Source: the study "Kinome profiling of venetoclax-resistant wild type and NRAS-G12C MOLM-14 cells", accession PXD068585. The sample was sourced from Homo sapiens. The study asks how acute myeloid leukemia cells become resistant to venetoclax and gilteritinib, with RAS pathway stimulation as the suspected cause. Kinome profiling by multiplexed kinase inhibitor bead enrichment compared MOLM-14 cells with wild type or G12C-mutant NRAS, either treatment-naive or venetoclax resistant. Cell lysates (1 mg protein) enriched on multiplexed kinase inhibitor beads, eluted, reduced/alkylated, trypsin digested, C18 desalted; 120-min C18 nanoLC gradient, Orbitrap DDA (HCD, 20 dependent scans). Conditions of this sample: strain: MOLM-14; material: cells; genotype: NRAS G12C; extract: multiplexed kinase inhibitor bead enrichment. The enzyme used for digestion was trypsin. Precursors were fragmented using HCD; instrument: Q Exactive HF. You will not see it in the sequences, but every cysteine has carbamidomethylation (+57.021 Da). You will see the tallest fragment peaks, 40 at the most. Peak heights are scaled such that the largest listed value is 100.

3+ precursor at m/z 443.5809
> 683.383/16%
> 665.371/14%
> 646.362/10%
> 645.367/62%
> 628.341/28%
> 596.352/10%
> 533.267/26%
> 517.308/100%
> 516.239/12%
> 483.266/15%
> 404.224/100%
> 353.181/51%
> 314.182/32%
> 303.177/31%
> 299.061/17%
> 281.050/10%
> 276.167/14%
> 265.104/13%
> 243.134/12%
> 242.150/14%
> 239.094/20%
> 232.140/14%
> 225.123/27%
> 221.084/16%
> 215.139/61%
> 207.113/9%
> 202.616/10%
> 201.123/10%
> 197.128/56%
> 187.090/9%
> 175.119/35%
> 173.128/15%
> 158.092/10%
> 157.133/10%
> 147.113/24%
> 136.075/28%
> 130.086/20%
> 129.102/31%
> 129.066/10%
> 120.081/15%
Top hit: ASRPALSLQETR
Confidence in the match: 0.99
Other contenders: none
Modifications: none; Backbone bonds with an ion: 7 of 11; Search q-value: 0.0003; Protein match: Mitogen-activated protein kinase kinase kinase 2 (MAP3K2, Q9Y2U5); Residues: 20-31; Species: Homo sapiens; Order not fixed by the main ion series: A1-R3, P4-A5, Q9-E10
Ion assignments: y(1) +R 175.119, y(2) +T 276.167, y(4) +QE 533.267, b(3)++ +ASR 158.092, b(5) +PA 483.266, b(6) +L 596.352, b(7) +S 683.383, y(4)-NH3 516.239, y(5)-H2O 628.341, b(7)-H2O 665.371